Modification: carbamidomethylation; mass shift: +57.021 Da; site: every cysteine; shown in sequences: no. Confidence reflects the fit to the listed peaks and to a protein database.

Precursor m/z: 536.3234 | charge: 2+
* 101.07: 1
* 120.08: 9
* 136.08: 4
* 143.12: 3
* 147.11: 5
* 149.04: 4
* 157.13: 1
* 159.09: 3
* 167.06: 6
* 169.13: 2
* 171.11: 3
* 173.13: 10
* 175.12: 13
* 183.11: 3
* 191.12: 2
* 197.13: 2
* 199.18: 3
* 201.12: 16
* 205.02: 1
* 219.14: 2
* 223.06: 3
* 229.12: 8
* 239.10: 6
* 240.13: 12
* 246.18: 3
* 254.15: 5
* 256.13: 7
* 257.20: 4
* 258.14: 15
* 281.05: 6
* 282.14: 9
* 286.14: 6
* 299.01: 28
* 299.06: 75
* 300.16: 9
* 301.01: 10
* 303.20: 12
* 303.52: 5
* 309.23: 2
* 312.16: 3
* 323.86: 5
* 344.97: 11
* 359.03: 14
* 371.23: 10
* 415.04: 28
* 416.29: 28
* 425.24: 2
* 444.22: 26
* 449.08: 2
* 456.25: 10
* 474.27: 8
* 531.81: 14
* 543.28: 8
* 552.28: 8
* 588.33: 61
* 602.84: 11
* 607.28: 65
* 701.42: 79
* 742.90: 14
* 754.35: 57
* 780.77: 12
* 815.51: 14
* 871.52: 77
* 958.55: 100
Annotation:
143.12,GL-CO internal
147.11,y1
171.11,GL internal
173.13,a2
183.11,b2-H2O
201.12,b2
229.12,DI internal
240.13,b3-H2O
246.18,y2
258.14,b3
286.14,LGD internal
303.20,y3
371.23,b4
416.29,y4
588.33,y6
701.42,y7
871.52,y9
958.55,y10
Ranking:
1. LSGLLGDIGVK - 0.99
Mods: none
Calculated monoisotopic mass: 1070.6336 Da
Precursor error: -1.2 ppm
Intensity explained: 46%
Bond coverage: 9 of 10
Protein: Uncharacterized protein (CHLRE_12g527550v5, A8J5D4)
Protein positions: 9-19
Protein's organism: Chlamydomonas reinhardtii
Measured neutral mass: 1070.632 Da

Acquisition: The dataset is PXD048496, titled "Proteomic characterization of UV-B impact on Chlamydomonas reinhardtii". The sample was prepared from Chlamydomonas reinhardtii. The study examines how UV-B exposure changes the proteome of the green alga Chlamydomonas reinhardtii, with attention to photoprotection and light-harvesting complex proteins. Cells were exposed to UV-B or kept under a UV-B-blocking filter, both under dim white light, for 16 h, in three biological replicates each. Sample details: material: cells, membrane-enriched pellet; treatment: control (UV-B blocked); time: 16 h; medium: High Salt Medium. The digesting enzyme was trypsin. Acquisition instrument: Q Exactive HF.